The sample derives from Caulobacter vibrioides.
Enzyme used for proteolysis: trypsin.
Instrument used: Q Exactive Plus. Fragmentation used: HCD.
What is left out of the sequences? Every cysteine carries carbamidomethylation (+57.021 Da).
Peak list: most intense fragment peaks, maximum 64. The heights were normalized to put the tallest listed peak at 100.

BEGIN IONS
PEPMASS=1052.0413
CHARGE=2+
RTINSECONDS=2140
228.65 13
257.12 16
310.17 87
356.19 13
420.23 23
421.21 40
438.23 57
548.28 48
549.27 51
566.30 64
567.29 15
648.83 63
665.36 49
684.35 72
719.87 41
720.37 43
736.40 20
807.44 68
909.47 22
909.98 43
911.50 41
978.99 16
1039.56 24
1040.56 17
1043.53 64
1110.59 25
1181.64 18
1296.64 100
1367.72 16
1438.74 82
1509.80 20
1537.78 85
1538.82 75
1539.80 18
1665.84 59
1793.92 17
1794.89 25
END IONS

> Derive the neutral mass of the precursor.
It comes to 2102.068 Da, via (m/z − 1.00728) × 2.

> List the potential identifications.
VGELREQVQAADAAVQQYK - near certain

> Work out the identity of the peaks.
257.12: internal QQ, 310.17: y2, 356.19: internal QVQ, 420.23: y3-H2O, 421.21: y3-NH3, 438.23: y3, 548.28: y4-H2O, 549.27: y4-NH3, 566.30: y4, 648.83: b12^2+, 665.36: y5, 684.35: b13^2+, 719.87: b14^2+, 720.37: b14^2+ isotope, 736.40: y6, 807.44: y7, 909.47: y16^2+, 909.98: y16^2+ isotope, 911.50: b8, 978.99: b18^2+, 1039.56: b9, 1043.53: precursor-NH3^2+, 1110.59: b10, 1181.64: b11, 1296.64: b12, 1438.74: b14, 1509.80: a15, 1537.78: b15, 1665.84: b16, 1793.92: b17